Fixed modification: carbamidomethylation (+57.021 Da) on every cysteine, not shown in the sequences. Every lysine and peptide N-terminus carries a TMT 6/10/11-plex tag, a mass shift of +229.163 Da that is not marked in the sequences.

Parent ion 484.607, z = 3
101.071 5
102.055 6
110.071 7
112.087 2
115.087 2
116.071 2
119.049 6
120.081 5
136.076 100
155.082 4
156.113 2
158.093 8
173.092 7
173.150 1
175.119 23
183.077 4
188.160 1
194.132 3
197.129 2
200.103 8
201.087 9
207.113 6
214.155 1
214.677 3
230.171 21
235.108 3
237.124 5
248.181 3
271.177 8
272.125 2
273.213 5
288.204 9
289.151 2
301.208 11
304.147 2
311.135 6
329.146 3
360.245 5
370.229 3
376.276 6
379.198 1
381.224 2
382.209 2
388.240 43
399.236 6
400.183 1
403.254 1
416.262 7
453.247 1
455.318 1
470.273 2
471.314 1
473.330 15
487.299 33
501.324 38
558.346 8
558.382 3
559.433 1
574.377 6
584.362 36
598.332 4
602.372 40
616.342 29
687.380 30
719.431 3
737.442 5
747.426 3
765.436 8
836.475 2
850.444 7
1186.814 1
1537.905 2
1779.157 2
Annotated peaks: 175.119 y1, 288.204 y2, 416.262 y3, 487.299 y4, 616.342 y5, 687.380 y6, 850.444 y7, 301.208 b1, 388.240 b2, 501.324 b3, 602.372 b4, 765.436 b5, 836.475 b6, 158.093 y1-NH3, 271.177 y2-NH3, 399.236 y3-NH3, 470.273 y4-NH3, 598.332 y5-H2O, 370.229 b2-H2O, 584.362 b4-H2O, 747.426 b5-H2O, 273.213 a1, 360.245 a2, 473.330 a3, 574.377 a4, 737.442 a5, 173.092 internal-AE-CO, 183.077 internal-AE-H2O, 200.103 internal-AQ, 201.087 internal-AE, 207.113 internal-YA-CO, 235.108 internal-YA, 272.125 internal-AEA, 311.135 internal-EAQ-H2O, 329.146 internal-EAQ, 400.183 internal-AEAQ, 101.071 imm(Q), 102.055 imm(E), 112.087 imm(R-NH3), 136.076 imm(Y), 230.171 whole tag
Matches:
#1 ASLTYAEAQLR (confidence 99%)
Modifications: only the fixed ones; Elemental formula: C61[13C]4H107N16[15N]O20; Theoretical neutral mass: 1450.7983 Da; Intensity explained: 87%; Bonds covered: 10 of 10; From protein: Exosome complex exonuclease RRP44 (DIS3, Q9Y2L1); Species: Homo sapiens

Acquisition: The sample was taken from Homo sapiens. Conditions of this sample: strain: iPSC line with NKX2-1 GFP and SFTPC tdTomato reporters; material: iPSC-derived alveolar epithelial type 2 cells; genotype: doxycycline-inducible KRAS G12D in AAVS1; extract: whole proteome; tmt mix: doxycycline vs vehicle. Proteolysis: trypsin. The experiment used Q Exactive HF-X as its mass spectrometer. The software merged each recognised isotope cluster into one peak at charge 1.